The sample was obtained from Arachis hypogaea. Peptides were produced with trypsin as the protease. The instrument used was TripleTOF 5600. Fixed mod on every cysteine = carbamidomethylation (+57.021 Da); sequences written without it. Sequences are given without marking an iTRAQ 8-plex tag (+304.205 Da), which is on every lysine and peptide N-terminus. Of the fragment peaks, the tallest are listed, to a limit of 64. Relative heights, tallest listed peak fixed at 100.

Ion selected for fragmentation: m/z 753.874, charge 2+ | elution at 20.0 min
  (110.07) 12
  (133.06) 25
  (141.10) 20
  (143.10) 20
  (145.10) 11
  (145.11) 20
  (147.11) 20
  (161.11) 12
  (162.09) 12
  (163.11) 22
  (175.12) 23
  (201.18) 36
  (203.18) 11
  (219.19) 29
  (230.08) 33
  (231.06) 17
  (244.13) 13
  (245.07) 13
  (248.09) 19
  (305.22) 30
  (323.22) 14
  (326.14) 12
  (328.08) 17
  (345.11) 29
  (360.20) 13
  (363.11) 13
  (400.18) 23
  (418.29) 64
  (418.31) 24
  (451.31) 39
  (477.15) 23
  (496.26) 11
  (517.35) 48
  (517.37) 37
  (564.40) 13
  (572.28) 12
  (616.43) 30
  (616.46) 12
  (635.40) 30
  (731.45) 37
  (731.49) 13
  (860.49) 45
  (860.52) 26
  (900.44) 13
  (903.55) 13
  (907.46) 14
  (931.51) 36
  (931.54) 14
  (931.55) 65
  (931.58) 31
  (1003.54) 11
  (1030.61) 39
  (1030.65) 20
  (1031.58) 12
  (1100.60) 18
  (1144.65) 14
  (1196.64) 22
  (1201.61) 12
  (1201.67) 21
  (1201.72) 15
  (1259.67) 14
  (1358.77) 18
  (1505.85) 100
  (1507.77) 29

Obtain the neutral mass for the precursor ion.
1505.733 Da, from (m/z − 1.00728) × 2.

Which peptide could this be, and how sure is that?
LVVDEAVNDDN - secure

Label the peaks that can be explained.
{"y1": 133.06, "y2": 248.09, "y3": 363.11, "y4": 477.15, "b1": 418.29, "b2": 517.37, "b3": 616.43, "b4": 731.45, "b5": 860.49, "b6": 931.54, "b7": 1030.61, "b8": 1144.65, "b9": 1259.67, "y2-18": 230.08, "y2-17": 231.06, "y3-18": 345.11, "a6": 903.55, "AVND internal": 400.18}

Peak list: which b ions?
b1, b2, b3, b4, b5, b6, b7, b8 and b9.

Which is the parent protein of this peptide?
dolichol kinase (Ahy_A03g014836, A0A445DYW4), residues 41 to 51 (other genes whose proteins hold it: 4).

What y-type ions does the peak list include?
y1, y2, y3 and y4.